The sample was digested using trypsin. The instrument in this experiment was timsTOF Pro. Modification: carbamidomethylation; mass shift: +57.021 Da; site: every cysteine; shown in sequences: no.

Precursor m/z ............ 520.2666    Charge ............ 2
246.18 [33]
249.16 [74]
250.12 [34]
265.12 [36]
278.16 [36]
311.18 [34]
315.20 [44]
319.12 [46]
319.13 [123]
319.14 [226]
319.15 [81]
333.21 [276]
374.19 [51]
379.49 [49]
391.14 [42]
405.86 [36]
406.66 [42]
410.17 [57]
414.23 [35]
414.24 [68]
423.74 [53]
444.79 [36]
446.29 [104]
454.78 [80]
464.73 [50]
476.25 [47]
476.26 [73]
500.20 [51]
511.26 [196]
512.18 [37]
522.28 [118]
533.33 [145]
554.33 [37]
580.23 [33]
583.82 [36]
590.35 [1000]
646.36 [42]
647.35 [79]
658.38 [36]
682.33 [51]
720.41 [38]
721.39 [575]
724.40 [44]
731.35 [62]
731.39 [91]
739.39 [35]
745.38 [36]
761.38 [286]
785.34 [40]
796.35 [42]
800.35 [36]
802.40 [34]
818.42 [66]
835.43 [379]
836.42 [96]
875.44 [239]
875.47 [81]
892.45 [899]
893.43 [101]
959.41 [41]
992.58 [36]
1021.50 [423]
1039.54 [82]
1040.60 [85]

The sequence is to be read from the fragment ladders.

A neutral mass of 1038.519 Da follows from the precursor at m/z 520.2666 with charge 2+.

The y-ion series, read from the C-terminus, with a start of 19.018 (water plus a proton):
y2 246.18: +227.16 = perhaps K + V (order unknown)
y3 333.21: +87.03 = S
y4 446.29: +113.08 = L/I
y5 533.33: +87.04 = S
y6 590.35: +57.02 = G
y7 721.39: +131.04 = M
y8 835.43: +114.04 = N
y9 892.45: +57.02 = G
Spacing between the final y ion and MH+: 147.08 = F

The b series goes from the N-terminus, and its starting value is a proton (1.007):
b ion 319.14: +318.13 = unidentified residues
b ion 893.43: +574.29 = unidentified residues
Spacing between the final b ion and MH+ minus water: 128.09 = K

Between the cleavages of b 893.43 and y 246.18, by the precursor mass: 99.08 = V

With a calculated mass of 1038.517 Da, FGNMGSLSVK is the matched peptide. The ladders do not distinguish L from I.

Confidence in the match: 0.99
Fragment ions:
246.18 → y2
315.20 → y3-H2O
319.14 → b3
333.21 → y3
446.29 → y4
511.26 → precursor-H2O²⁺
533.33 → y5
590.35 → y6
721.39 → y7
818.42 → y8-NH3
835.43 → y8
875.44 → y9-NH3
892.45 → y9
893.43 → b9